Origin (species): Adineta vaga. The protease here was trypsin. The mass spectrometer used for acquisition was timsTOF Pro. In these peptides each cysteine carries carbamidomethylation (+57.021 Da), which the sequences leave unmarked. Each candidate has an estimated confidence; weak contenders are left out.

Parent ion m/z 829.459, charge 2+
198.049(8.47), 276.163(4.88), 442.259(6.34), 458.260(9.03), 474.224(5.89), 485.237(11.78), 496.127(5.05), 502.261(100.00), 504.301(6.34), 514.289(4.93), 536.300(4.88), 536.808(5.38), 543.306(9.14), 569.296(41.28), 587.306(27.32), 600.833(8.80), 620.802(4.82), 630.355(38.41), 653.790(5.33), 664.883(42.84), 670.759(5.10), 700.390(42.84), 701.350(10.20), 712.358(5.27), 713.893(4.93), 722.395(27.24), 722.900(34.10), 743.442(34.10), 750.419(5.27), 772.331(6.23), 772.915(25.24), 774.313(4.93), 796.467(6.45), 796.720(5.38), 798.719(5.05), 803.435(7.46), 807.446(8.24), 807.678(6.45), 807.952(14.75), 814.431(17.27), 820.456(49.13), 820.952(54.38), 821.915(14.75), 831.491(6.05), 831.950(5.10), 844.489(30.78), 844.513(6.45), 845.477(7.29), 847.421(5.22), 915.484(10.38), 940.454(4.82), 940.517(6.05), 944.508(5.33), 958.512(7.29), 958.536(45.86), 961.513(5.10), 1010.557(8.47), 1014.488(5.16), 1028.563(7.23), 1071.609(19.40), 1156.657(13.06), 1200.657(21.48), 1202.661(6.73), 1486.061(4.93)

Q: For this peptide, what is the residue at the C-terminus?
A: Arginine, R.

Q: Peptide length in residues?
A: The peptide is 14 residues long.

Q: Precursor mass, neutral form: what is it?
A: Take the m/z, subtract 1.00728, multiply what remains by 2, and you get 1656.903 Da.

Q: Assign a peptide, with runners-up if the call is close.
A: LTDKEINTLKPETR [very strong]

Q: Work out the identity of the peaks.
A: 276.16 y2, 502.26 y4, 630.36 y5, 743.44 y6, 844.49 y7, 958.54 y8, 1071.61 y9, 1200.66 y10, 600.83 y10++, 664.88 y11++, 722.40 y12++, 772.92 y13++, 458.26 b4, 587.31 b5, 700.39 b6, 814.43 b7, 915.48 b8, 1028.56 b9, 1156.66 b10, 485.24 y4-NH3, 940.52 y8-H2O, 713.89 y12-NH3++, 569.30 b5-H2O, 1010.56 b9-H2O, 820.46 parent-H2O++, 820.95 parent-NH3++, 722.90 y12++ M+1

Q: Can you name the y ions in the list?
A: y2, y4, y5, y6, y7, y8, y9, y10, y11, y12 and y13.

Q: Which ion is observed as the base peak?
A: m/z 502.261: y4, the last 4 residues (PETR), charge 1+.

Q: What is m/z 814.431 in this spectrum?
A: m/z 814.431 is identified as b7, representing the first 7 residues (LTDKEIN), charge 1+.